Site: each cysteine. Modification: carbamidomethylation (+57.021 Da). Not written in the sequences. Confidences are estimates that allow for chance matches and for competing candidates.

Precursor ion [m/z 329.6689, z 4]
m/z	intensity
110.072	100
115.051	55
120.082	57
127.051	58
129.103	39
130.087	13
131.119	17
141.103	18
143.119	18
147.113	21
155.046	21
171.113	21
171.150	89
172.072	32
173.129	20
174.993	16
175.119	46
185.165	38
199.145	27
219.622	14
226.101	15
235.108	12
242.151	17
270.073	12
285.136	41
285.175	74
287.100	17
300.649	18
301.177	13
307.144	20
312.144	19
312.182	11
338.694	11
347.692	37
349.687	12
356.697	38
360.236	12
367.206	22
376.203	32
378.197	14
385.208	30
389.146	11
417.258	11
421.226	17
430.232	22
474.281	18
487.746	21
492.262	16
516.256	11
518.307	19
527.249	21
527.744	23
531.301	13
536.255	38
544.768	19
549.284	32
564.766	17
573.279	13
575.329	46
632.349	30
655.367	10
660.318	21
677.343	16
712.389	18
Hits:
#1 LGNDFHTNK(+114.04)R	99%
Calculated monoisotopic mass: 1314.6429 Da; Mass error: +2.7 ppm; Matched intensity: 25%; Bond coverage: 7 of 9; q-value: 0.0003; Protein: Small ribosomal subunit protein eS17 (RPS17, P08708); Neutral mass: 1314.646 Da; Stretches of unproven order: L1-G2, D4-F5
Fragment matches: 175.119 -> y1+, 417.258 -> y2+, 531.301 -> y3+, 632.349 -> y4+, 385.208 -> y5++, 516.256 -> y7++, 573.279 -> y8++, 171.113 -> b2+, 376.203 -> y5-H2O++, 564.766 -> y8-NH3++, 143.119 -> a2+, 287.100 -> GND internal, 110.072 -> Imm-H, 120.082 -> Imm-F

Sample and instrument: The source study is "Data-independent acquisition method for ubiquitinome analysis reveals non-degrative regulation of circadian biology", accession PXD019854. Biological source: Homo sapiens. Sample conditions: strain: U2OS; material: cells; treatment: MG132 (proteasome inhibitor); dose: 10 µM; time: 4 h; medium: DMEM with 10% fetal bovine serum; extract: diGly (K-ε-GG) antibody enrichment; fraction: pool P2. Proteins were proteolysed with trypsin. The instrument was Q Exactive, and the fragmentation method was HCD.